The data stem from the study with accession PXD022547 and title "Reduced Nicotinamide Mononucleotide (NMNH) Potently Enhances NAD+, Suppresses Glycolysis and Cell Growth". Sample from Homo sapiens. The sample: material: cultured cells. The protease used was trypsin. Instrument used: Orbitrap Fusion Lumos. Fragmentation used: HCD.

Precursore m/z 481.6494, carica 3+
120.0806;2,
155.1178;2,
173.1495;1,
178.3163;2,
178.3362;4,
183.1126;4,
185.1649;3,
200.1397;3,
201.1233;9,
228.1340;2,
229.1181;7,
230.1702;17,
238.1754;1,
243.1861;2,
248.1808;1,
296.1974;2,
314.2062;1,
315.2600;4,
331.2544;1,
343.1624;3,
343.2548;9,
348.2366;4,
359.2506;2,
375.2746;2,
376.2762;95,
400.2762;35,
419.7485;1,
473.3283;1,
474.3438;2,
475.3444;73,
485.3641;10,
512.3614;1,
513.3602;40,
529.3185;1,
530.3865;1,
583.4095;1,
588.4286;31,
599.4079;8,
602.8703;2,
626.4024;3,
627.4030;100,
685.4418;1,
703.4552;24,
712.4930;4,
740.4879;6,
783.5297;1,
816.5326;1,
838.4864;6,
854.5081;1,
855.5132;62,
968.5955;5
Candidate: (tmt)-LGLNIDLVK(tmt), probability 75%
Ions assigned: y1 376.28; y2 475.34; y2(2+) 238.18; y3 588.43; y4 703.46; y5 816.53; b1 343.25; b2 400.28; b3 513.36; b4 627.40; b5 740.49; b6 855.51; b7 968.60; y1-NH3 359.25; y4-H2O 685.44; b6-NH3 838.49; a1 315.26; a3 485.36; a4 599.41; a5 712.49; internal-LN-CO 200.14; internal-ID-CO 201.12; internal-LN 228.13; internal-ID 229.12; internal-NID 343.16; intact tag 230.17